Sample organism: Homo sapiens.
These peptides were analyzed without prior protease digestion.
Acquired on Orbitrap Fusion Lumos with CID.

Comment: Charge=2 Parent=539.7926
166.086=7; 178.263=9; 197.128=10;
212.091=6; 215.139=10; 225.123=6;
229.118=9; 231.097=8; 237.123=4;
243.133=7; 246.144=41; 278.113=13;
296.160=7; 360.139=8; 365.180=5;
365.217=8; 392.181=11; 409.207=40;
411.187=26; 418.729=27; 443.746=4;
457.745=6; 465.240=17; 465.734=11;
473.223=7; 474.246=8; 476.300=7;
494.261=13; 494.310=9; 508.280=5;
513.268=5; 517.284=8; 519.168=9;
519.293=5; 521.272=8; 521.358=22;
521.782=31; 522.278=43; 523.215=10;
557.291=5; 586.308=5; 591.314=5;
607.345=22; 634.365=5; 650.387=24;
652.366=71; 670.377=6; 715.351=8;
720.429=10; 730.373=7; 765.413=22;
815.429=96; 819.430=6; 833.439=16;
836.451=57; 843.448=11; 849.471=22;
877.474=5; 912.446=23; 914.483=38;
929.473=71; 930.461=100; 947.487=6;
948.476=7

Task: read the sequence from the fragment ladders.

Precursor record: m/z 539.7926 | charge 2+ | neutral mass 1077.571 Da.

y series, C-terminal residue first, counted from water plus a proton (19.018):
y2 246.144: +227.126 = a gap that may be A + R, or L/I + N, or Q + V (this step gives no order)
y3 409.207: +163.063 = Y
y5 650.387: +241.180 = a gap that may be K + L/I (this step gives no order)
y6 765.413: +115.026 = D
y7 836.451: +71.038 = A
What is left from the last y ion to MH+: 242.13 = a gap that may be E + L/I, or K + N (this step gives no order)

b ladder as read from the N-terminus, with a proton (1.007) as the base:
b2 243.133: +242.126 = a gap that may be E + L/I, or K + N (this step gives no order)
b ion 557.291: +314.158 = a gap that may be K + W (this step gives no order)
b ion 670.377: +113.086 = L/I
b ion 833.439: +163.062 = Y
b ion 947.487: +114.048 = N
Last b ion to MH+ minus water: 113.08 = L/I

Joining the ladders at b 557.291 and y 650.387: 128.09 = K

Partial sequence: [242.126]ADKLYNL. Leu and Ile weigh the same, so both are written L.

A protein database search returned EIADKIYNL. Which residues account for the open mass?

Gap 242.126 -> EI (242.127)
The whole peptide comes to 1077.571 Da, against 1077.571 measured.

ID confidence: confident
Identified fragments: 246.14 -> y_2, 409.21 -> y_3, 650.39 -> y_5, 765.41 -> y_6, 836.45 -> y_7, 418.73 -> y_7²⁺, 243.13 -> b_2, 557.29 -> b_5, 670.38 -> b_6, 833.44 -> b_7, 947.49 -> b_8, 474.25 -> b_8²⁺, 229.12 -> y_2-NH3, 392.18 -> y_3-NH3, 819.43 -> y_7-NH3, 225.12 -> b_2-H2O, 296.16 -> b_3-H2O, 411.19 -> b_4-H2O, 652.37 -> b_6-H2O, 815.43 -> b_7-H2O, 929.47 -> b_8-H2O, 930.46 -> b_8-NH3, 465.24 -> b_8-H2O²⁺, 465.73 -> b_8-NH3²⁺, 215.14 -> a_2, 278.11 -> int(YN), 519.29 -> int(KIYN)